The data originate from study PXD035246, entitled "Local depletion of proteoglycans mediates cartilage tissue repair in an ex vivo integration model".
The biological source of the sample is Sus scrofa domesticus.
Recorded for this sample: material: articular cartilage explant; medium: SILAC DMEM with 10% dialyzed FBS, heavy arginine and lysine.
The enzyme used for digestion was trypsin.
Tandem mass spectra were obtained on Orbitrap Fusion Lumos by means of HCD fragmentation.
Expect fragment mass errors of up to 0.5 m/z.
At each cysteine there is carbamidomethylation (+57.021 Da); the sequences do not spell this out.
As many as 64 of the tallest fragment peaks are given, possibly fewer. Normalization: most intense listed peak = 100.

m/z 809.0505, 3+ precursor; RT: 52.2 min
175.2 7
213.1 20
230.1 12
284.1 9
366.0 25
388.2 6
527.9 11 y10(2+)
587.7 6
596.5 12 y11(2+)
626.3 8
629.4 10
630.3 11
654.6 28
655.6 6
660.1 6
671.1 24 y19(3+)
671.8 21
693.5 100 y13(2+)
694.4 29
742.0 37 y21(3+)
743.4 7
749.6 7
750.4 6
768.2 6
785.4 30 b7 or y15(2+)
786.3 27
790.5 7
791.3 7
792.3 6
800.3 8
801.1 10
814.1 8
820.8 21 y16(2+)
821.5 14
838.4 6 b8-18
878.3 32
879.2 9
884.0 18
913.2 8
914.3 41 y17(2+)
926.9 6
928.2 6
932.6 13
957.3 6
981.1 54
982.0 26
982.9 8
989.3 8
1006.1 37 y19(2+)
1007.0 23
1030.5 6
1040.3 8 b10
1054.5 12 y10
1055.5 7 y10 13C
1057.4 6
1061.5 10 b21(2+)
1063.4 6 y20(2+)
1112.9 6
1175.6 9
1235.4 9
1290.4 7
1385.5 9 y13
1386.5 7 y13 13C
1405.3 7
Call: DSPDPSWAALPPHPDEGALPAER
Certainty: 99%
Modified residues: none
Calculated monoisotopic mass: 2424.1346 Da
Backbone bonds with an ion: 9 of 22
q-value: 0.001
Order taken from the database: D1-S2, P5-S6, A8-L10, P14-A21, E22-R23